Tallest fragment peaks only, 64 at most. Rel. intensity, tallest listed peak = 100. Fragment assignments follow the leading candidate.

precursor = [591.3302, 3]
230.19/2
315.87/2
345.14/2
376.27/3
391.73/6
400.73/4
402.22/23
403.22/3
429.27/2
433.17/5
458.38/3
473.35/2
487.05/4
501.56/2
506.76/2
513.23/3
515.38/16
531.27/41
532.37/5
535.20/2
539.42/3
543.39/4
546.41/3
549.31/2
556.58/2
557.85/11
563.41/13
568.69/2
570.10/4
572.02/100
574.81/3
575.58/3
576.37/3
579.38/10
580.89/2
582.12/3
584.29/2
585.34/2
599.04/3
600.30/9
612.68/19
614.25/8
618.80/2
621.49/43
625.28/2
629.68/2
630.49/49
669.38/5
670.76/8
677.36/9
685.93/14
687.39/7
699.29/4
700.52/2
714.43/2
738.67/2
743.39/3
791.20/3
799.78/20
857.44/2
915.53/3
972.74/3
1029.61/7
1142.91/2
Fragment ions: 345.14 [y2 +K(ac)R], 402.22 [y3 +G], 531.27 [y4 +E], 630.49 [y5 +V], 315.87 [y5^2], 743.39 [y6 +L], 857.44 [y7 +N], 543.39 [y9^2 +LD], 600.30 [b4], 687.39 [b5 +S], 915.53 [b7 +LD], 458.38 [b7^2], 1029.61 [b8 +N], 515.38 [b8^2], 572.02 [b9^2 +L], 621.49 [b10^2 +V], 685.93 [b11^2 +E], 799.78 [b13^2 +GK(ac)], 513.23 [y4-18], 669.38 [b5-18], 677.36 [b11-18^2 or b11-17^2], 403.22 [y3 iso1], 532.37 [y4 iso1]
Possible peptides:
#1 (tmt)-AADISLDNLVEGK(ac)R 99%
Elemental formula: C73[13C]4H131N20[15N]O26
Calculated mass: 1770.9679 Da
Share of listed intensity explained: 70%
Backbone bonds with an ion: 9 of 13
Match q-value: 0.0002
Protein: TP53-binding protein 1 (TP53BP1, Q12888)
Species: Homo sapiens
Residues the ladder does not order: A1-I4, L6-D7

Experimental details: In terms of species, the sample is from Homo sapiens. Recorded for this sample: material: cells; health: high grade serous ovarian cancer; extract: acetyl-lysine peptide enrichment (acetylome); multiplexed conditions: cell line pairs (platinum-sensitive and resistant), carboplatin 8 h, 24 h or vehicle, plus bridge channel. Digestion of the proteins employed trypsin. Setup: Orbitrap Fusion, CID. Fragment masses are of low resolution, good to about 0.5 m/z.